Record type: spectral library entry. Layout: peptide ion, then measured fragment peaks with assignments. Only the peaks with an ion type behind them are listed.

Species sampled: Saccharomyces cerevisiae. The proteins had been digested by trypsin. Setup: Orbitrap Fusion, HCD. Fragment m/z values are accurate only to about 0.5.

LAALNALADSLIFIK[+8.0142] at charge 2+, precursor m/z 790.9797
	mz=120.09 int=0.26 immonium F
	mz=155.02 int=0.19 y1
	mz=157.02 int=0.30 a2
	mz=185.10 int=0.81 b2
	mz=228.07 int=0.20 a3
	mz=256.15 int=1.00 b3
	mz=268.21 int=0.16 y2
	mz=341.32 int=0.16 a4
	mz=369.13 int=0.20 b4
	mz=415.26 int=0.40 y3
	mz=416.26 int=0.12 y3 iso1
	mz=466.22 int=0.29 b5-NH3
	mz=483.28 int=0.15 b5
	mz=528.32 int=0.21 y4
	mz=537.29 int=0.28 b6-NH3
	mz=538.26 int=0.12 b6-NH3 iso1
	mz=554.31 int=0.12 b6
	mz=728.43 int=0.15 y6
	mz=843.46 int=0.36 y7
	mz=914.54 int=0.64 y8
	mz=915.53 int=0.26 y8 iso1
	mz=1027.57 int=0.49 y9
	mz=1028.59 int=0.27 y9 iso1
	mz=1098.64 int=0.31 y10
	mz=1099.59 int=0.16 y10 iso1
	mz=1212.74 int=0.18 y11
Conf.: 99%

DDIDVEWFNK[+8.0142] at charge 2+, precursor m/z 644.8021
	mz=120.08 int=0.51 immonium F
	mz=137.06 int=0.44 y1-H2O
	mz=155.09 int=0.22 y1
	mz=159.02 int=0.44 immonium W
	mz=203.01 int=0.37 a2
	mz=231.06 int=0.87 b2
	mz=251.05 int=0.10 y2-H2O
	mz=252.14 int=0.13 y2-NH3
	mz=269.18 int=0.53 y2
	mz=316.11 int=0.19 a3
	mz=326.02 int=0.10 b3-H2O
	mz=344.11 int=0.40 b3
	mz=399.14 int=0.12 y3-NH3
	mz=416.20 int=0.50 y3
	mz=417.17 int=0.13 y3 iso1
	mz=459.12 int=0.41 b4
	mz=460.10 int=0.11 b4 iso1
	mz=585.28 int=0.13 y4-NH3
	mz=602.30 int=0.58 y4
	mz=603.27 int=0.28 y4 iso1
	mz=731.33 int=0.48 y5
	mz=830.39 int=0.47 y6
	mz=928.44 int=0.14 y7-NH3
	mz=945.39 int=1.00 y7
	mz=1058.46 int=0.12 y8
Conf.: 99%

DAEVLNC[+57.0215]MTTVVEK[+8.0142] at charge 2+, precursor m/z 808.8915
	mz=155.04 int=0.16 y1
	mz=159.05 int=0.31 a2
	mz=187.04 int=0.52 b2
	mz=266.13 int=0.16 y2-H2O
	mz=284.13 int=0.16 y2
	mz=288.08 int=0.11 a3
	mz=298.14 int=0.13 b3-H2O
	mz=316.05 int=1.00 b3
	mz=383.16 int=0.23 y3
	mz=384.14 int=0.07 y3 iso1
	mz=387.20 int=0.09 a4
	mz=415.07 int=0.30 b4
	mz=482.26 int=0.15 y4
	mz=528.29 int=0.11 b5
	mz=583.26 int=0.09 y5
	mz=684.43 int=0.16 y6
	mz=685.44 int=0.09 y6 iso1
	mz=815.46 int=0.12 y7
	mz=915.41 int=0.08 b8-H2O
	mz=975.40 int=0.20 y8
	mz=976.43 int=0.11 y8 iso1
	mz=1089.47 int=0.27 y9
	mz=1202.57 int=0.10 y10
	mz=1203.56 int=0.09 y10 iso1
Conf.: 99%

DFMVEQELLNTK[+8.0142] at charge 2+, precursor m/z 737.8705
	mz=120.00 int=0.06 immonium F
	mz=137.12 int=0.06 y1-H2O
	mz=155.10 int=0.07 y1
	mz=235.11 int=0.82 a2
	mz=256.13 int=0.13 y2
	mz=263.10 int=1.00 b2
	mz=352.14 int=0.04 y3-H2O
	mz=353.16 int=0.06 y3-NH3
	mz=370.20 int=0.36 y3
	mz=371.22 int=0.06 y3 iso1
	mz=376.10 int=0.03 b3-H2O
	mz=394.11 int=0.48 b3
	mz=395.11 int=0.10 b3 iso1
	mz=483.27 int=0.28 y4
	mz=484.24 int=0.06 y4 iso1
	mz=493.17 int=0.11 b4
	mz=494.17 int=0.03 b4 iso1
	mz=596.34 int=0.16 y5
	mz=597.40 int=0.05 y5 iso1
	mz=606.92 int=0.04 y10++
	mz=622.21 int=0.03 b5
	mz=725.35 int=0.16 y6
	mz=726.36 int=0.05 y6 iso1
	mz=835.51 int=0.04 y7-H2O
	mz=836.45 int=0.11 y7-NH3
	mz=837.47 int=0.03 y7-NH3 iso1
	mz=853.49 int=0.24 y7
	mz=854.44 int=0.09 y7 iso1
	mz=879.37 int=0.04 b7
	mz=964.50 int=0.12 y8-H2O
	mz=982.52 int=0.65 y8
	mz=983.52 int=0.32 y8 iso1
	mz=1064.52 int=0.05 y9-NH3
	mz=1081.53 int=0.35 y9
	mz=1082.54 int=0.24 y9 iso1
	mz=1212.59 int=0.04 y10
Conf.: 99%

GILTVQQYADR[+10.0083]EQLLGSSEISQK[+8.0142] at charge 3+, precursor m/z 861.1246
	mz=135.98 int=0.14 immonium Y
	mz=171.05 int=0.32 b2
	mz=284.22 int=0.30 b3
	mz=367.18 int=0.37 b4-H2O
	mz=370.23 int=0.30 y3
	mz=385.20 int=0.18 b4
	mz=456.30 int=0.10 a5
	mz=466.27 int=0.22 b5-H2O or y4-NH3
	mz=483.17 int=0.11 y4
	mz=746.96 int=0.12 y13++
	mz=757.20 int=0.10 b13++
	mz=786.55 int=0.11 y7
	mz=840.43 int=0.22 y15++
	mz=843.44 int=0.53 y8
	mz=844.34 int=0.34 y8 iso1
	mz=956.48 int=0.25 y9
	mz=976.61 int=0.24 b18-H2O++ or y17-H2O++
	mz=985.65 int=0.43 y17++ or b18++
	mz=1049.73 int=1.00 y18++
	mz=1069.61 int=0.12 y10
	mz=1099.27 int=0.61 y19++
	mz=1149.81 int=0.43 y20++
Conf.: 99%